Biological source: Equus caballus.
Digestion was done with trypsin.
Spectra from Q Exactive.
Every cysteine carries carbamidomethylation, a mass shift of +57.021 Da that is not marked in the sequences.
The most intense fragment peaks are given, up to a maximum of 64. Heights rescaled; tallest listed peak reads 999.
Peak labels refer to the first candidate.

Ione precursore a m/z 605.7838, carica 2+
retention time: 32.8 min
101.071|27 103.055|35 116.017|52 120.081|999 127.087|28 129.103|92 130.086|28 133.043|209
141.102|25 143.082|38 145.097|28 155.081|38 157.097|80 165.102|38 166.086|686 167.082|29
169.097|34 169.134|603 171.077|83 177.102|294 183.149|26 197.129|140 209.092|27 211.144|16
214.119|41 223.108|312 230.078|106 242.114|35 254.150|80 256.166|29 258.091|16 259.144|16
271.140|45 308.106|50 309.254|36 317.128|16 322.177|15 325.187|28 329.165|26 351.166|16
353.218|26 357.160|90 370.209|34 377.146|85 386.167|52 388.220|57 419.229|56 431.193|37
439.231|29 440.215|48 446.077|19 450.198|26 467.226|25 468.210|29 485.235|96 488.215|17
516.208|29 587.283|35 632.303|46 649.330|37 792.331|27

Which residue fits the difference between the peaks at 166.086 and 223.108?
That is a gap of 57.022, so it matches glycine (G) (residue mass 57.021).

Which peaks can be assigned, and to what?
166.086 → y1 +F
223.108 → y2 +G
322.177 → y3 +V
419.229 → y4 +P
157.097 → b2 +VG
256.166 → b3 +V
370.209 → b4 +N
485.235 → b5 +D
632.303 → b6 +F
792.331 → b7 +C
467.226 → b5-H2O
468.210 → b5-NH3
129.103 → a2
169.134 → PV-CO internal
197.129 → PV internal
214.119 → VN internal
230.078 → ND internal
254.150 → PVG internal
258.091 → CP internal
271.140 → GVN internal
308.106 → FC internal
357.160 → CPV internal
377.146 → NDF internal
386.167 → GVND internal
120.081 → imm(F)
133.043 → imm(C(cam))

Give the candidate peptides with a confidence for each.
VGVNDFCPVGF, probability 0.99

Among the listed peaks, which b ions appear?
b2, b3, b4, b5, b6 and b7.